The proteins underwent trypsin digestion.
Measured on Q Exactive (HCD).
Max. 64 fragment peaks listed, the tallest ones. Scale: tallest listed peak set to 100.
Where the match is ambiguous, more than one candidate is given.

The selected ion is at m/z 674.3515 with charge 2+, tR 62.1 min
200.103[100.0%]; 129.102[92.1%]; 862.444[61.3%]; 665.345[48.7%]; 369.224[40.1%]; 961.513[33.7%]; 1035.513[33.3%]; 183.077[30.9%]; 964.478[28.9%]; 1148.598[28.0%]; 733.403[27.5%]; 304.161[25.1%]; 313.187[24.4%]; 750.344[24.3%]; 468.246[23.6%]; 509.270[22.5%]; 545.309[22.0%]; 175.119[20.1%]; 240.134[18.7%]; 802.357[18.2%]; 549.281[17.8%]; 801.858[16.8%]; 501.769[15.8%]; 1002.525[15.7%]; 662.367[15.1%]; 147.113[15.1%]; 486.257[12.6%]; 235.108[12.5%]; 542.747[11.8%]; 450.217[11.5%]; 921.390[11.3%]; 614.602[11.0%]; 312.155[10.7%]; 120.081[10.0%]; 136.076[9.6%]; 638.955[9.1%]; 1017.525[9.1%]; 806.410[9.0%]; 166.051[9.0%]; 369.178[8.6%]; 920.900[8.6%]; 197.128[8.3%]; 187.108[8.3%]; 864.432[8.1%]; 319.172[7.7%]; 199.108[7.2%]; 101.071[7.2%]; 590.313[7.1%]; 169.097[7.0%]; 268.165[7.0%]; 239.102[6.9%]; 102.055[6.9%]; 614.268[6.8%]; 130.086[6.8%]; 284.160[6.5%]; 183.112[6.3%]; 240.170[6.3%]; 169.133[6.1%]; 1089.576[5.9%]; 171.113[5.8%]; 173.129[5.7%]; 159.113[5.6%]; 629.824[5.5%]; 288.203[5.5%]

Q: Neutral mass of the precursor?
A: Applying (m/z − 1.00728) × 2 yields 1346.688 Da.

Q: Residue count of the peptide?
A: Residue count: 12.

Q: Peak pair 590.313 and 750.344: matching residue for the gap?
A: Gap: 160.031 | Match: cysteine (C) with carbamidomethylation | Residue mass: 160.031

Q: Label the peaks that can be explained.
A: {"147.113": "y1 +K", "590.313": "y5", "750.344": "y6 +C(cam)", "964.478": "y8 +TI", "1035.513": "y9 +A", "1148.598": "y10 +L", "200.103": "b2 +AQ", "313.187": "b3 +L", "129.102": "y1-H2O", "130.086": "y1-NH3", "629.824": "y11-H2O++", "183.077": "b2-NH3", "468.246": "b5-NH3", "665.345": "precursor-H2O++", "101.071": "immonium Q", "102.055": "immonium E"}

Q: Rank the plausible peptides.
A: AQLATIC(cam)NESIK
Confidence in the match: 0.95
Probable second peptide in the scan: EEKVEAIVMGSR (2+, m/z 674.35): y1 175.119, y3 319.172, b4 486.257, y5 549.281, y6 662.367, y7 733.403, y8 862.444, y9 961.513